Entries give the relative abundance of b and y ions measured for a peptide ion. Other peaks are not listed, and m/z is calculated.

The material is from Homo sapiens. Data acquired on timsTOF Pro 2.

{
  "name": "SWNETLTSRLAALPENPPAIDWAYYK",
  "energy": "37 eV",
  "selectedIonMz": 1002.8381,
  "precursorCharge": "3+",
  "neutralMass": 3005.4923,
  "mass": [274.119,310.176,388.162,473.239,517.204,538.262,544.277,563.782,594.804,612.308,618.252,630.323,665.841,669.330,722.383,730.356,731.336,770.910,782.378,832.384,835.431,838.920,845.383,874.438,892.452,909.957,919.416,940.979,958.467,966.499,989.505,1025.024,1029.504,1044.549,1075.517,1081.566,1088.065,1126.557,1138.589,1139.079,1188.601,1195.131,1223.609,1245.655,1259.638,1267.637,1310.176,1330.675,1337.652,1349.169,1367.198,1430.701,1443.759,1466.695,1563.748,1669.854,1676.832],
  "h": [6,10,4,11,12,9,7,9,10,41,19,15,56,12,47,9,8,6,100,2,7,38,10,11,26,12,4,10,13,9,5,11,4,8,9,4,5,9,9,6,5,5,29,8,12,4,5,9,8,8,5,6,18,6,14,3,2],
  "ann": ["b2","y2","b3","y3","b4","b9++","y4","y9++","b10++","y10++","b5","b11++","b12++","y11++","b13++","y5","b6","b14++","y13++","b7","b15++","y14++","y6","y15++","b16++","y16++","b8","b17++","y7","y17++","b18++","b19++","y8","y18++","b9","b20++","y19++","y9","y20++","b21++","b10","y21++","y10","y22++","b11","b23++","y23++","b12","y11","b24++","y24++","b25++","b13","y12","y13","b15","y14"]
}

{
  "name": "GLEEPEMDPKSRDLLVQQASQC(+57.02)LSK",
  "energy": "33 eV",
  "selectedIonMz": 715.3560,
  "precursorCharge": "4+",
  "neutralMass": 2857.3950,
  "mass": [234.145,300.155,361.679,397.197,429.198,507.260,525.256,635.318,655.293,687.874,722.350,786.334,793.387,799.380,823.438,855.922,901.361,905.456,921.446,969.485,979.528,1037.042,1049.504,1069.033,1102.562,1126.509,1148.573,1167.083,1215.609,1489.768],
  "h": [87,72,62,52,31,64,79,70,49,95,50,51,66,24,100,78,47,69,51,61,37,67,38,19,84,31,29,62,44,22],
  "ann": ["y2","b3","y6++","y7++","b4","y4","y9++","y5","b6","y12++","y6","b7","y7","b14++","y14++","b15++","b8","b16++","y8","b17++","y17++","y18++","y9","b19++","y19++","b10","y10","y20++","y21++","y13"]
}

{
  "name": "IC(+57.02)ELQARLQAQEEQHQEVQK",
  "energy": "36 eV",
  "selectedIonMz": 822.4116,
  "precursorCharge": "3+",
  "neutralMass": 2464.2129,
  "mass": [274.122,403.165,492.768,503.282,516.249,592.316,641.805,644.307,720.867,768.400,785.388,896.458,911.464,975.493,984.530,1032.035,1096.556,1112.588,1154.544,1160.061,1176.572],
  "h": [58,33,59,46,47,16,71,50,100,27,52,50,55,43,32,62,80,47,38,60,91],
  "ann": ["b2","b3","b8++","y4","b4","b10++","y10++","b5","b12++","y6","b13++","y7","y15++","y16++","b8","y17++","y18++","b9","y9","b19++","y19++"]
}

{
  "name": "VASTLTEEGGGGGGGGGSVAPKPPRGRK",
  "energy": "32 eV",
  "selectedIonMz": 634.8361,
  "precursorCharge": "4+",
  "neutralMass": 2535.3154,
  "mass": [258.145,360.235,468.299,472.277,503.817,553.351,573.324,596.867,625.378,653.889,682.399,702.367,710.442,710.910,739.421,767.932,796.442,831.409,853.464,888.431,917.985,945.452,982.506,1002.474,1033.030],
  "h": [66,68,82,73,100,83,56,38,86,100,69,28,27,74,76,89,80,63,71,20,57,32,59,74,75],
  "ann": ["b3","y3","y8++","b5","y9++","y10++","b6","y11++","y12++","y13++","y14++","b7","y6","y15++","y16++","y17++","y18++","b8","y20++","b9","y21++","b10","y22++","b11","y23++"]
}

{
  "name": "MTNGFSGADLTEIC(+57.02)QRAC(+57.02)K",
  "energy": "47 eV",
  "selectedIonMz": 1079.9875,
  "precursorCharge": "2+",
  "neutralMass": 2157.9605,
  "mass": [551.228,935.455,994.430,1165.545,1521.715],
  "h": [77,11,54,59,100],
  "ann": ["b5","y7","b10","y9","y13"]
}

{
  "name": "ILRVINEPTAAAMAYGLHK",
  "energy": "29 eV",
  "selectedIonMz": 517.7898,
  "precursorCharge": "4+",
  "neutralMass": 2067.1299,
  "mass": [284.172,383.277,397.256,410.213,419.761,445.731,454.277,468.287,481.250,482.345,518.811,567.292,595.429,615.819,617.341,688.378,709.472,819.418,838.515,890.455,921.488,961.492,961.519,1032.530,1133.577,1230.630,1249.726],
  "h": [48,69,100,65,50,28,44,24,62,39,71,38,95,92,62,91,39,75,71,65,17,22,52,51,22,23,57],
  "ann": ["y2","b3","y3","y7++","b7++","y8++","y4","b8++","y9++","b4","b9++","y11++","b5","y12++","y5","y6","b6","y7","b7","y8","y17++","y9","b18++","y10","y11","y12","b12"]
}

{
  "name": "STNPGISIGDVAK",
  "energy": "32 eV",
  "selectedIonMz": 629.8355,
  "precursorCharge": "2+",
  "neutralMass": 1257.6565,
  "mass": [303.130,317.218,400.183,432.245,457.204,489.267,570.288,602.351,657.320,689.383,802.467,859.488,942.453,956.541,1041.521,1070.584,1112.558],
  "h": [19,16,26,28,20,26,10,18,14,66,30,23,14,100,9,19,11],
  "ann": ["b3","y3","b4","y4","b5","y5","b6","y6","b7","y7","y8","y9","b10","y10","b11","y11","b12"]
}

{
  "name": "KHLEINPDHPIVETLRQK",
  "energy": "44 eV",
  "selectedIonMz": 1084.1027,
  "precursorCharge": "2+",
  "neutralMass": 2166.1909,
  "mass": [379.245,431.272,621.372,645.404,735.415,947.495,1084.553,1220.711],
  "h": [100,75,16,46,77,42,77,50],
  "ann": ["b3","y3","b5","y5","b6","b8","b9","y10"]
}